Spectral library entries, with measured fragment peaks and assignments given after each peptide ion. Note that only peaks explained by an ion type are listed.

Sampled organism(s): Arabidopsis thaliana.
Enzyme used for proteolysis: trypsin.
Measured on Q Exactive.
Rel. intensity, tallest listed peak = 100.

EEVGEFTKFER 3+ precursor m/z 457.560
414.220	21	y(6)^2
451.232	15	y(3)
469.739	9	y(7)-18^2
478.745	8	y(7)^2
507.261	100	y(8)^2
556.793	25	y(9)^2
579.330	26	y(4)
612.313	5	y(10)-18^2
680.375	24	y(5)
827.438	24	y(6)
1013.512	15	y(8)
Conf.: high

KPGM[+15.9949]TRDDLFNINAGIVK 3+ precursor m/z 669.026
416.286	6	y(4)
459.208	10	b(8)^2
601.374	10	y(6)
646.309	20	b(11)^2
647.696	42	p-64^3
663.346	32	p-17^3
702.853	13	b(12)^2
714.452	5	y(7)
737.912	7	y(13)^2
759.871	25	b(13)^2
795.394	10	b(14)^2
815.397	16	b(15)-17^2
823.900	61	b(15)^2
828.498	11	y(8)
858.460	21	y(16)-64^2
871.941	5	b(16)-17^2
880.447	26	b(16)^2
890.461	24	y(16)^2
906.987	80	y(17)-64^2
929.981	15	b(17)^2
938.987	100	y(17)^2
975.573	6	y(9)
1088.651	10	y(10)
Conf.: high

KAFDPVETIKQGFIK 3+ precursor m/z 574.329
444.221	12	b(4)-18
462.238	31	b(4)
464.298	11	y(4)
467.797	9	y(8)^2
532.313	9	y(9)^2
542.262	6	b(5)-17
559.294	11	b(5)
568.659	32	p-17^3
581.847	8	y(10)^2
592.350	21	y(5)
621.368	11	y(11)-18^2
630.380	100	y(11)^2
658.361	22	b(6)
687.892	23	y(12)^2
720.445	41	y(6)
761.429	26	y(13)^2
787.408	19	b(7)
796.943	35	y(14)^2
833.529	19	y(7)
888.460	12	b(8)
934.574	46	y(8)
1001.539	22	b(9)
1063.620	57	y(9)
1259.744	26	y(11)
Conf.: high